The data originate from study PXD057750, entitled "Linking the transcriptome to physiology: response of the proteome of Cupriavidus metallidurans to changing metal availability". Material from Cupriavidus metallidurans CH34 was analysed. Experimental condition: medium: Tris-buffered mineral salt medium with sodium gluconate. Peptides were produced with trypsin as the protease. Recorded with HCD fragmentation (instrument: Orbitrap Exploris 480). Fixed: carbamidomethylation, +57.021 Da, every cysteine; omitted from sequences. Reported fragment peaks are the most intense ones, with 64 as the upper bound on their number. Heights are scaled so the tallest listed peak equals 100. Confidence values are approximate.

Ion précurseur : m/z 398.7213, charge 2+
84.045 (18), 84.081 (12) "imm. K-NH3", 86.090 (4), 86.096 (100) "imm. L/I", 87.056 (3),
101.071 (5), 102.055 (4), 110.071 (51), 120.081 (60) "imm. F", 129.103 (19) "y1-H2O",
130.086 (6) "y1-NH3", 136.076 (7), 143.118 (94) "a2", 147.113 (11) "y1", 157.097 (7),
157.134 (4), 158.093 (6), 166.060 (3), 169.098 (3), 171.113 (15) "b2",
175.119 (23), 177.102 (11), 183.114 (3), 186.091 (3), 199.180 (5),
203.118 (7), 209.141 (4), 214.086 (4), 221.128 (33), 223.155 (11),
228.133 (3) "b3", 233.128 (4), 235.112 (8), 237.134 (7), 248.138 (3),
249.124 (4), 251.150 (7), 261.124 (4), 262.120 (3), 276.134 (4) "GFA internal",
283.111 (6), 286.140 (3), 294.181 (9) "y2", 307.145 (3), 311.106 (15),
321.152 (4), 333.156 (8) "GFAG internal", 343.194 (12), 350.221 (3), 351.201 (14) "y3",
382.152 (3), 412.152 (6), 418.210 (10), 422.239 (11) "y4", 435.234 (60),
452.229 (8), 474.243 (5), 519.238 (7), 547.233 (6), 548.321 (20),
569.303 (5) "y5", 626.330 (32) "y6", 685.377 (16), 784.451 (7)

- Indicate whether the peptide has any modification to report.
  Nope.

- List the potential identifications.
  GLGFAGFK
ID confidence: 99%

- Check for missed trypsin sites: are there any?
  There are none.

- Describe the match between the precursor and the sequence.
  Error in ppm: +0.2 (calculated m/z 398.7212).